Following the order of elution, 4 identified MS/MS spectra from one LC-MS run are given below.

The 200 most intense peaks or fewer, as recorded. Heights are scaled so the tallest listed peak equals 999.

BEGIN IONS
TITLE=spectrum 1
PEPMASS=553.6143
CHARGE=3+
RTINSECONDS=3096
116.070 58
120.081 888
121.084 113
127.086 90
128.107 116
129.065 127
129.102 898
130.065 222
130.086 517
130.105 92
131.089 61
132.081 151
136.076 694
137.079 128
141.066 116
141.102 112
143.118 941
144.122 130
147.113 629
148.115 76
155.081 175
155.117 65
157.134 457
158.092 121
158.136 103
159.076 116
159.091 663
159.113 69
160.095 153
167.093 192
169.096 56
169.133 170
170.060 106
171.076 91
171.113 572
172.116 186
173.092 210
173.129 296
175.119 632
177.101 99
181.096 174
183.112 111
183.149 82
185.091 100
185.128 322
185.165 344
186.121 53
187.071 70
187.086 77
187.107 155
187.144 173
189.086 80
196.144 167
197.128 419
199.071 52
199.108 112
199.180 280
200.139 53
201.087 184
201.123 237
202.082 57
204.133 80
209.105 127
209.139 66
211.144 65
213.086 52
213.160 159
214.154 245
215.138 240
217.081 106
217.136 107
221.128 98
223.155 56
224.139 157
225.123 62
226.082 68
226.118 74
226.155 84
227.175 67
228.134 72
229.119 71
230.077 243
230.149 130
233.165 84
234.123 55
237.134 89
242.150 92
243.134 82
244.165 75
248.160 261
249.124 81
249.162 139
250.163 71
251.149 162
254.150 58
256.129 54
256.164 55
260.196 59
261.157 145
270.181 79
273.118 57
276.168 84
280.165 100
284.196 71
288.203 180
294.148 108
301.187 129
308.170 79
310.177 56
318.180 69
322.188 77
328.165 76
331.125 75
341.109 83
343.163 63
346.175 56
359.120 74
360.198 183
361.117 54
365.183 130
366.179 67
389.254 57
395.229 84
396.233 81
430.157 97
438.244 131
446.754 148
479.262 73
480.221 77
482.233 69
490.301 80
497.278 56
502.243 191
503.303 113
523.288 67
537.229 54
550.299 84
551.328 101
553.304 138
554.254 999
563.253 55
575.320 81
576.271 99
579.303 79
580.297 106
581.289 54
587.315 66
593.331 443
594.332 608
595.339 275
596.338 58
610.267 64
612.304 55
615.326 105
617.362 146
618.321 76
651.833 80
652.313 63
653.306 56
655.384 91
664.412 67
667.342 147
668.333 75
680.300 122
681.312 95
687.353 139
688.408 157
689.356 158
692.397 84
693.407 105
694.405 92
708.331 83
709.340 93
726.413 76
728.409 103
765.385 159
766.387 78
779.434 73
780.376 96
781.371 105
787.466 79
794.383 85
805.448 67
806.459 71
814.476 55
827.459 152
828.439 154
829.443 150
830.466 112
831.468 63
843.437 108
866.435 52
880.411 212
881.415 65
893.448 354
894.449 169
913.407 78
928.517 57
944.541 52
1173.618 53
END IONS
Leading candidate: QLLTDNMDILHAM(ox)K (very likely)
Intensity explained: 16% | Residues whose order the peaks leave open: Q1-L2, L3-M7
Peak assignments: 129.102 [y1-H2O], 130.086 [y1-NH3], 130.105 [y1-H2O 13C], 131.089 [y1-NH3 13C], 147.113 [y1], 148.115 [y1 13C], 214.154 [a2], 224.139 [b2-H2O], 225.123 [b2-NH3], 230.149 [y2-CH4SO], 242.150 [b2], 276.168 [y5-CH4SO(2+)], 294.148 [y2], 301.187 [y3-CH4SO], 308.170 [y5(2+)], 365.183 [y3], 438.244 [y4-CH4SO], 502.243 [y4], 551.328 [y5-CH4SO], 615.326 [y5], 664.412 [y6-CH4SO], 667.342 [b6-H2O], 709.340 [y12(2+)], 728.409 [y6], 779.434 [y7-CH4SO], 843.437 [y7], 913.407 [b8-H2O]
Probable second peptide in the scan: VALAENDLHVPTFTK/3 at m/z 552.30, with 171.113 [b2], 248.160 [y2], 284.196 [b3], 395.229 [y3], 593.331 [y5], 692.397 [y6]

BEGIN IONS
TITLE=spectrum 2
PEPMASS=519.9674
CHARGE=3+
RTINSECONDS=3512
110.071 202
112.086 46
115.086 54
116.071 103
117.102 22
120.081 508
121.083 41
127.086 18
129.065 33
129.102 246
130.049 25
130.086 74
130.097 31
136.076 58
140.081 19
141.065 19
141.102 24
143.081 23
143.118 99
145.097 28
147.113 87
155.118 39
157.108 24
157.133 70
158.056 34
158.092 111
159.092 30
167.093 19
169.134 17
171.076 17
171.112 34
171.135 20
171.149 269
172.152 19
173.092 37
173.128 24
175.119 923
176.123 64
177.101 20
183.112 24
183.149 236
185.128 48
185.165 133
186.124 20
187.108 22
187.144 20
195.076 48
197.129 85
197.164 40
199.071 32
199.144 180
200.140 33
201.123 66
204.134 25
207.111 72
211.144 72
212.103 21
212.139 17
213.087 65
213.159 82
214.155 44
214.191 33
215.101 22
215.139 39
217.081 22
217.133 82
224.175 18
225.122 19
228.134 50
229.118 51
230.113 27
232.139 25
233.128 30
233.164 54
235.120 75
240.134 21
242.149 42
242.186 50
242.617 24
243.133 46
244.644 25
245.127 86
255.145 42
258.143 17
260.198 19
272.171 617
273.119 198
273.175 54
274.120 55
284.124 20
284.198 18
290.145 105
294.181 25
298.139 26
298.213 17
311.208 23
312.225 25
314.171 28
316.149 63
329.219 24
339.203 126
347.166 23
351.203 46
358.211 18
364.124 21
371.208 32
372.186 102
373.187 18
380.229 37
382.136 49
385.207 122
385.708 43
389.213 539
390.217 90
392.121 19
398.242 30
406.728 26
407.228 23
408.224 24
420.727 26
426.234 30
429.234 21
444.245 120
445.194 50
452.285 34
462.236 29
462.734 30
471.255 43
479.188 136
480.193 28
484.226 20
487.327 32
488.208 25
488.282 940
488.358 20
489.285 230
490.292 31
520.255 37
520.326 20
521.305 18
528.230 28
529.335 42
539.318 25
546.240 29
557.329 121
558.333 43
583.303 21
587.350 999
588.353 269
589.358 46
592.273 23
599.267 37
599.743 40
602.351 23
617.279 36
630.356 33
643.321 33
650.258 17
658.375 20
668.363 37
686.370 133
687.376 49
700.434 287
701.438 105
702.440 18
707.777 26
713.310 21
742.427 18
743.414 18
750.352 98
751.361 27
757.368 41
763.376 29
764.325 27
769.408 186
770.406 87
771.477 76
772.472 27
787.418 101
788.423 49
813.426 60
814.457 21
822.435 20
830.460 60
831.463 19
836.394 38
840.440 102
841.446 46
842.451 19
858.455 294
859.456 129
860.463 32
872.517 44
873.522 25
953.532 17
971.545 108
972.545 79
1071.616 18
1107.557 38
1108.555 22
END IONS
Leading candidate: KLSDLETAIVVVDR (near certain)
Intensity explained: 61% | Residues whose order the peaks leave open: K1-L2
Peak assignments: 112.086 [Imm-R-NH3], 145.097 [internal-TA-CO], 157.108 [y1-H2O], 157.133 [internal-AI-CO], 158.092 [y1-NH3], 171.149 [internal-VV-CO], 172.152 [internal-VV-CO 13C], 173.092 [internal-TA], 173.128 [internal-LS-CO], 175.119 [y1], 176.123 [y1 13C], 183.112 [internal-LS-H2O], 185.128 [internal-AI], 185.165 [internal-IV-CO], 187.108 [internal-VD-CO], 199.144 [internal-VV], 201.123 [internal-LS], 213.159 [internal-IV], 214.191 [a2], 215.101 [internal-VD], 215.139 [internal-LE-CO], 224.175 [b2-H2O], 225.122 [internal-LE-H2O], 229.118 [internal-DL], 242.186 [b2], 243.133 [internal-LE], 244.644 [y4(2+)], 273.119 [y2-NH3], 274.120 [y2-NH3 13C], 284.198 [internal-AIV], 290.145 [y2], 294.181 [y5(2+)], 298.139 [internal-LSD-H2O], 298.213 [internal-VVV], 311.208 [b3-H2O], 314.171 [internal-VVD], 316.149 [internal-LSD], 329.219 [b3], 372.186 [y3-NH3], 373.187 [y3-NH3 13C], 385.207 [b7-H2O(2+)], 385.708 [b7-H2O(2+) 13C], 389.213 [y3], 390.217 [y3 13C], 420.727 [b8-H2O(2+)], 426.234 [b4-H2O], 429.234 [internal-LSDL], 444.245 [b4], 445.194 [internal-SDLE], 471.255 [y4-NH3], 488.282 [y4], 489.285 [y4 13C], 490.292 [y4 13C2], 529.335 [a5], 539.318 [b5-H2O], 557.329 [b5], 558.333 [b5 13C], 587.350 [y5], 588.353 [y5 13C], 589.358 [y5 13C2], 658.375 [a6], 668.363 [b6-H2O], 686.370 [b6], 687.376 [b6 13C], 700.434 [y6], 701.438 [y6 13C], 702.440 [y6 13C2], 769.408 [b7-H2O], 770.406 [b7-H2O 13C], 771.477 [y7], 787.418 [b7], 788.423 [b7 13C], 830.460 [a8], 831.463 [a8 13C], 840.440 [b8-H2O], 841.446 [b8-H2O 13C], 842.451 [b8-H2O 13C2], 858.455 [b8], 859.456 [b8 13C], 860.463 [b8 13C2], 872.517 [y8], 873.522 [y8 13C], 953.532 [b9-H2O], 971.545 [b9], 972.545 [b9 13C]

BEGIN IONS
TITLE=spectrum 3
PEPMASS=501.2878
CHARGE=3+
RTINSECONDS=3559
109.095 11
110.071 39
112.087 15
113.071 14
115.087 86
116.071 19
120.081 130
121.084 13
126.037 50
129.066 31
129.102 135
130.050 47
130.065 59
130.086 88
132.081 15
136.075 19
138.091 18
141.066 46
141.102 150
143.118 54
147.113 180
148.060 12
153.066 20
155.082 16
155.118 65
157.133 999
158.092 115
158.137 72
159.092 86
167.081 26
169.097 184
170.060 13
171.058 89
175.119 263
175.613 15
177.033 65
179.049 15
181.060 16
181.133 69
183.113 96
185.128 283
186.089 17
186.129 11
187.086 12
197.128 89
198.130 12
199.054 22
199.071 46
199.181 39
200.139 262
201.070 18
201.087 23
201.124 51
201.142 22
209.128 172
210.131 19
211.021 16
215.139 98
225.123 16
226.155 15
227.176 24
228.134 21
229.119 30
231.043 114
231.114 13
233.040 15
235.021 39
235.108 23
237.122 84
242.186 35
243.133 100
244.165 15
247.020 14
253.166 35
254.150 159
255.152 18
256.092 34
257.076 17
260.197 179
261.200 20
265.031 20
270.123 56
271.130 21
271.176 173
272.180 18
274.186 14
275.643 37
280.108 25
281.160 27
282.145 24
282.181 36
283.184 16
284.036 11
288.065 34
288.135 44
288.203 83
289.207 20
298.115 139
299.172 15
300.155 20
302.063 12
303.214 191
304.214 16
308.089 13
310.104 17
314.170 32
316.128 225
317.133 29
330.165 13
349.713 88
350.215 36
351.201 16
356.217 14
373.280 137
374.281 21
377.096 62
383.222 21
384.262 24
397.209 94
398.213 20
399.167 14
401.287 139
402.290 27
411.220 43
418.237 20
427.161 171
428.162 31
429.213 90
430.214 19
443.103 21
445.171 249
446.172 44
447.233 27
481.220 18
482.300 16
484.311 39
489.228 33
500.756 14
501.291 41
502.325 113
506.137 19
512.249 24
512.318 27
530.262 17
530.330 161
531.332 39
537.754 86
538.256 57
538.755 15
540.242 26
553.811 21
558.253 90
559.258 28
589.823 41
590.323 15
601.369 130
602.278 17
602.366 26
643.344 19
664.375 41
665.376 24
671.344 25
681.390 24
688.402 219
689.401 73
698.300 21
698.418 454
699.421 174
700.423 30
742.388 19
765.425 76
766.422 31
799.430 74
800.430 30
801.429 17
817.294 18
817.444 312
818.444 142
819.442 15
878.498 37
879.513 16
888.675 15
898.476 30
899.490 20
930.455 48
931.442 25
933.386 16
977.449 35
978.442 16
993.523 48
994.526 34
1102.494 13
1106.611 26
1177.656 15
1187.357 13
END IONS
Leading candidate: NLPALDITFVDKR (very likely)
Intensity explained: 12% | Residues whose order the peaks leave open: N1-L2, F9-V10
Peak assignments: 112.087 [Imm-R-NH3], 120.081 [Imm-F], 121.084 [Imm-F 13C], 158.092 [y1-NH3], 175.119 [y1], 200.139 [a2], 228.134 [b2], 303.214 [y2], 304.214 [y2 13C], 383.222 [y6(2+)], 418.237 [y3], 553.811 [y9(2+)], 664.375 [y5], 665.376 [y5 13C], 765.425 [y6], 766.422 [y6 13C], 878.498 [y7], 993.523 [y8], 994.526 [y8 13C], 1106.611 [y9], 1177.656 [y10]

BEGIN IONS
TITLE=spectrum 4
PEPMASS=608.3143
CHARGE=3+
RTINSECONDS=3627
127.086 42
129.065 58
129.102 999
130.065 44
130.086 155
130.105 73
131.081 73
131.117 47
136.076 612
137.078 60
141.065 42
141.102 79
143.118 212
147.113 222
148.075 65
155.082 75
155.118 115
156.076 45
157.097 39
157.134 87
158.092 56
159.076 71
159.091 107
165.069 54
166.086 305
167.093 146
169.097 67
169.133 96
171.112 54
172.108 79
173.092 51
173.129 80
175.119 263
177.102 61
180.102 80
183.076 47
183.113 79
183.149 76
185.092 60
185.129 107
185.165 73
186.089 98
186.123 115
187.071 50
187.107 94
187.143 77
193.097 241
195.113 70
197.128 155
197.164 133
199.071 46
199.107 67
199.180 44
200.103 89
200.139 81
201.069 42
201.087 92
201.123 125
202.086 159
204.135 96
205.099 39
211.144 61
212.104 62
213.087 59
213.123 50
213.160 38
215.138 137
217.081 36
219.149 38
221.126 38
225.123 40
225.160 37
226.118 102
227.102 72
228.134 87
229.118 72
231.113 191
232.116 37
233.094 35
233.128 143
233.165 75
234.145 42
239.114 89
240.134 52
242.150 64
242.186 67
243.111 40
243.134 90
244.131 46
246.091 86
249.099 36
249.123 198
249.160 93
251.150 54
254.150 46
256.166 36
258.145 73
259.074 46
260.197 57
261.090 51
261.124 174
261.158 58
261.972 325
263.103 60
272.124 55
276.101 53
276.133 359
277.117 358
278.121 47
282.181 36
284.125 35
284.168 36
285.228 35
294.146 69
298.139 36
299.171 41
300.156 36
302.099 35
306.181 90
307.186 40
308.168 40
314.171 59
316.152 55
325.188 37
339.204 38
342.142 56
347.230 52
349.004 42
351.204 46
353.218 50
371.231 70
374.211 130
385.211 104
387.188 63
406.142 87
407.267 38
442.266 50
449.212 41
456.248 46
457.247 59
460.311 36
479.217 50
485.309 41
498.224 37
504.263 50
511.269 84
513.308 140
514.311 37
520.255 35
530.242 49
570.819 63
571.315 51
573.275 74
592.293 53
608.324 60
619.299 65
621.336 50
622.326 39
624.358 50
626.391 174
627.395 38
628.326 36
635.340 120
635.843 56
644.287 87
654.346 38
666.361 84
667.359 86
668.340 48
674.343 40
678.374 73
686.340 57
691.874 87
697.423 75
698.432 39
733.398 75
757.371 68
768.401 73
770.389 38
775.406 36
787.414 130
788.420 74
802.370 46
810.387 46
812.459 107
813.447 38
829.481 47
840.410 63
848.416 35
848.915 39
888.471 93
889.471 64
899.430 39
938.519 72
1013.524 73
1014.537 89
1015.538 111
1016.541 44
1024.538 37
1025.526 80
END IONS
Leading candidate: KIEAALADKEAELM(ox)QF (very likely)
Intensity explained: 15% | Residues whose order the peaks leave open: K1-I2, K9-A11
Peak assignments: 148.075 [y1-H2O], 166.086 [y1], 213.123 [b4-NH3(2+)], 225.160 [b2-NH3], 242.186 [b2], 276.133 [y2-H2O], 277.117 [y2-NH3], 278.121 [y2-NH3 13C], 294.146 [y2], 353.218 [b3-H2O], 371.231 [b3], 442.266 [b4], 485.309 [a5], 513.308 [b5], 514.311 [b5 13C], 570.819 [b11(2+)], 571.315 [b11(2+) 13C], 626.391 [b6], 627.395 [b6 13C], 635.340 [b12(2+)], 635.843 [b12(2+) 13C], 691.874 [b13(2+)], 697.423 [b7], 698.432 [b7 13C], 812.459 [b8]

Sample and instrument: The sample is from Escherichia coli. Digest: trypsin. Fragmentation: HCD; instrument: Q Exactive.